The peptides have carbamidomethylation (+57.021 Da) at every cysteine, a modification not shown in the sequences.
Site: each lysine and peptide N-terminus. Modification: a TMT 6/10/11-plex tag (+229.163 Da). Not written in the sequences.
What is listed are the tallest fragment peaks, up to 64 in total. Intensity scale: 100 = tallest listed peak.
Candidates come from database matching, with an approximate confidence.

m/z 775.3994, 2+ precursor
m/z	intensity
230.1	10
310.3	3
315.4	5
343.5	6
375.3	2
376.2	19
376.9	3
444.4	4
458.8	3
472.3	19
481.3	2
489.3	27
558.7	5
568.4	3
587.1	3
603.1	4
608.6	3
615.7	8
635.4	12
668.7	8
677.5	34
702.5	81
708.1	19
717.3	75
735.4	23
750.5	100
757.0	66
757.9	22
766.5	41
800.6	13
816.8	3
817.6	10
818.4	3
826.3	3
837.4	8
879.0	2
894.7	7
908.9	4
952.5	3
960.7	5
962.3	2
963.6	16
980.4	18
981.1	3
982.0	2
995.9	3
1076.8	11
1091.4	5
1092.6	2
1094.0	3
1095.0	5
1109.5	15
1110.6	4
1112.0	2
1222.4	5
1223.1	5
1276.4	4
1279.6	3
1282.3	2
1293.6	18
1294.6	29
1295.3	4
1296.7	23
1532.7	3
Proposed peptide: LEYDSGS[Phospho]LK
Confidence: high, 99%
PTMs: phosphorylation on S7
Monoisotopic mass: 1548.7842 Da
Precursor error: +0.0 ppm
Backbone bonds with an ion: 8 of 8
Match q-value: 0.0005
Protein match: Neuron navigator 1 (NAV1, Q8NEY1)
Location: 484-492
Residues whose order the peaks leave open: none
Peaks accounted for:
750.5	b4
702.5	y5-98
766.5	parent-18^2+
489.3	y2
472.3	b2
376.2	y1
980.4	y7-98
963.6	b7-98
1109.5	y8-98
800.6	y5
635.4	b3
1076.8	b8-98
817.6	y6-98
837.4	b5
894.7	b6
343.5	b1
315.4	a1
1110.6	y8-98 iso1
444.4	a2
818.4	y6-98 iso1

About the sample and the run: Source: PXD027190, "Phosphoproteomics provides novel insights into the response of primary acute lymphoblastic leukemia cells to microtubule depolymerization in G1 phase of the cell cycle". The biological source of the sample is Homo sapiens. The sample: strain: ALL-5 primary acute lymphoblastic leukemia cells; material: cells (G1 phase, elutriated); health: acute lymphoblastic leukemia; medium: Iscove's Modified Dulbecco's Medium with supplements; extract: phosphopeptide enriched (TiO2 and Fe-NTA). Proteolytic enzyme: trypsin. Instrument for these spectra: Orbitrap Fusion Lumos. Fragments were measured at unit resolution, so match them within 0.5 m/z.